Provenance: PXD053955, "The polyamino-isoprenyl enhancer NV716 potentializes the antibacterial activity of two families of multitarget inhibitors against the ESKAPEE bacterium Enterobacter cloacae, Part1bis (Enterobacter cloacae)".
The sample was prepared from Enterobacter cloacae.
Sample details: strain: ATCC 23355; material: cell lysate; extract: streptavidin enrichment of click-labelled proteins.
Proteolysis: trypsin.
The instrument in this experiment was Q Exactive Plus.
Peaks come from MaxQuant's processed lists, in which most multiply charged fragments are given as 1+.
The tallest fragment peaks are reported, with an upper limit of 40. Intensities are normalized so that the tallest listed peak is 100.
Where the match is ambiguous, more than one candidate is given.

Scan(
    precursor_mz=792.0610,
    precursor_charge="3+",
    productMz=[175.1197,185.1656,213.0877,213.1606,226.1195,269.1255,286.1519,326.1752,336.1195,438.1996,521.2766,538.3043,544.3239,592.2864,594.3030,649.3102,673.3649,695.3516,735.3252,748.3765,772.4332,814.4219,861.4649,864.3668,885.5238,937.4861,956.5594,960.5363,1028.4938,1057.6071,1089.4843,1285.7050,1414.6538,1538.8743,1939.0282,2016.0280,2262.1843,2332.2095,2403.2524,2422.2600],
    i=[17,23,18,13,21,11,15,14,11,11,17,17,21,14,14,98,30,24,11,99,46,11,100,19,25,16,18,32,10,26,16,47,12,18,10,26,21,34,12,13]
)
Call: GYDASQLEPQPDLVIVGNAMTR
Confidence in the match: good
Modifications: none; Chemical formula: C102H164N28O35S; Mass error: -1.0 ppm; Backbone bonds with an ion: 10 of 21; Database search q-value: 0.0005; Protein's organism: Enterobacter cloacae; Order not shown by the fragments: G1-D3, A4-L7, P9-Q10, P11-L13, N18-T21
Interpreted peaks: 175.1197 [y1], 185.1656 [int. LV-CO], 213.0877 [int. PD], 213.1606 [int. LV], 226.1195 [int. PQ], 336.1195 [b3], 438.1996 [int. PQPD], 592.2864 [y5], 649.3102 [y6], 735.3252 [b7], 748.3765 [y7], 861.4649 [y8], 864.3668 [b8], 960.5363 [y9], 1089.4843 [b10], 1285.7050 [y12], 1414.6538 [b13]